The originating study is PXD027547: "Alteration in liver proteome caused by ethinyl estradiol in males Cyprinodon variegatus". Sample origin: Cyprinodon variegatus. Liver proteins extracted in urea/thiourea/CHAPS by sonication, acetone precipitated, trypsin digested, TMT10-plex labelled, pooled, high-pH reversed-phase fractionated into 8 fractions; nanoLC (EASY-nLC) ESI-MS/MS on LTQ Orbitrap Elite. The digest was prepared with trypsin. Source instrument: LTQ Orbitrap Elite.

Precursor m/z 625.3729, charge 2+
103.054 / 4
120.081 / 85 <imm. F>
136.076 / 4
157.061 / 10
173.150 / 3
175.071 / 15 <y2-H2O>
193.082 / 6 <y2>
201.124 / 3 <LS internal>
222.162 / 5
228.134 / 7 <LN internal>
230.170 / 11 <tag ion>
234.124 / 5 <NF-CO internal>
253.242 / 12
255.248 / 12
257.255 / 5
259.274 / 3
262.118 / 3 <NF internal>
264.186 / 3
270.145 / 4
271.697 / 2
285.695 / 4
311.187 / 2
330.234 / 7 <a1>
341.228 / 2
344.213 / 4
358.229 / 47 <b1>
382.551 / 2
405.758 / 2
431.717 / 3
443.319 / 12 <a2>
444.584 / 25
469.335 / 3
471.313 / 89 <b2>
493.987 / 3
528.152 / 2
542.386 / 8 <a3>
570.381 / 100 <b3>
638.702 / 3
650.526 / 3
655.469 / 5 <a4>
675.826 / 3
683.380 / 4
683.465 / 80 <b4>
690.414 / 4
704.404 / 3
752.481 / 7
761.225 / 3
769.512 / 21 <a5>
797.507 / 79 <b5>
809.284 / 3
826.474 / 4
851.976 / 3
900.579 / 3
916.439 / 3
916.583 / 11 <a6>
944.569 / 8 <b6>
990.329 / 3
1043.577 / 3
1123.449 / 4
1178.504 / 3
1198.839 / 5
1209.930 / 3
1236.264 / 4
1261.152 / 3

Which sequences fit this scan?
[+229.1629]-QIVLNFLSS
Confidence: 0.99

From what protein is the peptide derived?
ATP synthase subunit alpha (A0A3Q2G3Z7), residues 541 to 549 (not unique: other genes encoding it, 2).

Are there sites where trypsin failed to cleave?
None were missed.

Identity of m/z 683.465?
That peak, m/z 683.465, is b4: the first 4 residues (QIVL), charge 1+.